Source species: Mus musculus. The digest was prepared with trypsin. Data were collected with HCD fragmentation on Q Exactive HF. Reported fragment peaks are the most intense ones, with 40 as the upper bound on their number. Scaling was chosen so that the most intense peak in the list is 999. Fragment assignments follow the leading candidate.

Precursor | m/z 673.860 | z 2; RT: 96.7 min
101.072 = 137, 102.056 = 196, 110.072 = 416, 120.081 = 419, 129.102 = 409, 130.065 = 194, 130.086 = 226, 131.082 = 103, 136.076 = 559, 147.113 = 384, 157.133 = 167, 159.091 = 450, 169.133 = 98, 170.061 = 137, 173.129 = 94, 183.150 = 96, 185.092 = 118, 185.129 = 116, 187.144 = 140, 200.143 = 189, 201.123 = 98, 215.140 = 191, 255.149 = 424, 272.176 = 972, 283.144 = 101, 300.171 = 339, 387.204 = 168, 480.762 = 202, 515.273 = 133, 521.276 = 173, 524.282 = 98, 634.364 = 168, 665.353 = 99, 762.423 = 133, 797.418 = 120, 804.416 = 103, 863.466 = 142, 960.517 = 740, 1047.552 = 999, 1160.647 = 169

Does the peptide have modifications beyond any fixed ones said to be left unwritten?
The answer is no.

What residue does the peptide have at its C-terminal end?
K (lysine).

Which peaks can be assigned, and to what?
mz,ion
147.113,y1
521.276,y5
634.364,y6
762.423,y7
863.466,y8
960.517,y9
480.762,y9++
1047.552,y10
524.282,y10++
1160.647,y11
300.171,b2
387.204,b3
129.102,y1-H2O
130.086,y1-NH3
515.273,y10-H2O++
272.176,a2
665.353,prec-NH3++
157.133,internal AL-CO
173.129,internal LS-CO
185.092,internal SP
185.129,internal AL
201.123,internal LS
101.072,immonium Q
159.091,immonium W

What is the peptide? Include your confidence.
WLSPTQLSALCK
Confidence: 99%

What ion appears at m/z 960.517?
The identity of the m/z 960.517 peak is y9: the last 9 residues (PTQLSALCK), charge 1+.

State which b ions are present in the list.
b2 and b3.

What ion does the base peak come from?
For m/z 1047.552, the assignment is y10: the last 10 residues (SPTQLSALCK), charge 1+.

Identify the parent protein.
E3 ubiquitin-protein ligase RNF14 (Rnf14, Q9JI90), residues 97 to 108.